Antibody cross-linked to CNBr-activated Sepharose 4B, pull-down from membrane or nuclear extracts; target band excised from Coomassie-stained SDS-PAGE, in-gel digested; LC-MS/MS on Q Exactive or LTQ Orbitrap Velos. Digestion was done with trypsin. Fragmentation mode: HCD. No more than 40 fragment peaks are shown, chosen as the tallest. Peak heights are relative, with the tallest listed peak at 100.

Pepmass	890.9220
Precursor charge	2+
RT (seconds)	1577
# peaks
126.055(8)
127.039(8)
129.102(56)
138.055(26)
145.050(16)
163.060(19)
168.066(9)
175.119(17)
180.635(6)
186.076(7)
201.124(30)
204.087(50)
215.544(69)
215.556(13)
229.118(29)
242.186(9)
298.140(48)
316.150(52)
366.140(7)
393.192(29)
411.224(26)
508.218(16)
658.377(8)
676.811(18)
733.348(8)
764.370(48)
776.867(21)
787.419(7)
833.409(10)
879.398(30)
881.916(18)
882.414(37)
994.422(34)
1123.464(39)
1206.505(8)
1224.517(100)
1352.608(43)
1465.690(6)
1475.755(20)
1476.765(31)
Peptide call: DLSLKTEDDQKDMSR [99%]
Modified residues: none | Monoisotopic mass: 1779.8309 Da | Precursor mass error: -0.8 ppm | Intensity explained: 67% | Cleavages seen: 12 of 14 | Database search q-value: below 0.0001 | Measured neutral mass: 1779.829 Da
Assignments: y1 at 175.119; y3 at 393.192; y4 at 508.218; y6 at 764.370; y7 at 879.398; y8 at 994.422; y9 at 1123.464; y10 at 1224.517; y11 at 1352.608; y11 2+ at 676.811; y12 at 1465.690; y12 2+ at 733.348; y13 2+ at 776.867; y14 2+ at 833.409; b2 at 229.118; b3 at 316.150; b6 at 658.377; b7 at 787.419; y10-H2O at 1206.505; b3-H2O at 298.140; b4-H2O at 411.224; a2 at 201.124; precursor-H2O 2+ at 881.916; precursor-NH3 2+ at 882.414; int. LK at 242.186